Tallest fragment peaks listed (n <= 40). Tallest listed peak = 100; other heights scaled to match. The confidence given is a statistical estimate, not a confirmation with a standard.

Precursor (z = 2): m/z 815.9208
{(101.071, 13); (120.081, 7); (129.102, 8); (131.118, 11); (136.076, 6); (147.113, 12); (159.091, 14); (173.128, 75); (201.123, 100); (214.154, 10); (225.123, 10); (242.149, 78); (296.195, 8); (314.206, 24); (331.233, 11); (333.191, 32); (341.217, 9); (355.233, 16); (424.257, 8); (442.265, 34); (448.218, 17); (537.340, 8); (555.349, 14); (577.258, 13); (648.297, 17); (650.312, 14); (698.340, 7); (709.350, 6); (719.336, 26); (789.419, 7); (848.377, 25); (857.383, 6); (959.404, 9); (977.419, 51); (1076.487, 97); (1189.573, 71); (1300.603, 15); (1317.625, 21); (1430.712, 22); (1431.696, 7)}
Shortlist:
1. TVLQIVEEAAEDWK | near certain, 99%
Precursor error: +1.3 ppm
Explained intensity: 92%
Observed mass: 1629.827 Da
Stretches of unproven order: T1-V2
Peak annotations:
{(101.071, 13) imm. Q; (120.081, 7) ?; (129.102, 8) y1-18; (131.118, 11) ?; (136.076, 6) ?; (147.113, 12) y1; (159.091, 14) imm. W; (173.128, 75) a2; (201.123, 100) b2; (214.154, 10) internal LQ-28; (225.123, 10) ?; (242.149, 78) internal LQ; (296.195, 8) b3-18; (314.206, 24) b3; (331.233, 11) ?; (333.191, 32) y2; (341.217, 9) internal VLQ; (355.233, 16) internal LQI; (424.257, 8) b4-18; (442.265, 34) b4; (448.218, 17) y3; (537.340, 8) b5-18; (555.349, 14) b5; (577.258, 13) y4; (648.297, 17) y5; (650.312, 14) y11-18^2+; (698.340, 7) ?; (709.350, 6) ?; (719.336, 26) y6; (789.419, 7) ?; (848.377, 25) y7; (857.383, 6) ?; (959.404, 9) y8-18; (977.419, 51) y8; (1076.487, 97) y9; (1189.573, 71) y10; (1300.603, 15) y11-17; (1317.625, 21) y11; (1430.712, 22) y12; (1431.696, 7) ?}

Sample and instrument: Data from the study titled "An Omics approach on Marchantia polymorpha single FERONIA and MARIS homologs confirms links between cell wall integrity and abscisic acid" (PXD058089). Source species: Marchantia polymorpha. Recorded for this sample: run type: fraction series; material: thallus with rhizoids; pooled conditions: Tak-1, Tak-2, Mpfer-1, Mpmri-1; extract: strong cation exchange fractionation; fraction: SCX fraction 8. Enzyme: trypsin. Fragmentation by HCD; spectra measured on Q Exactive Plus.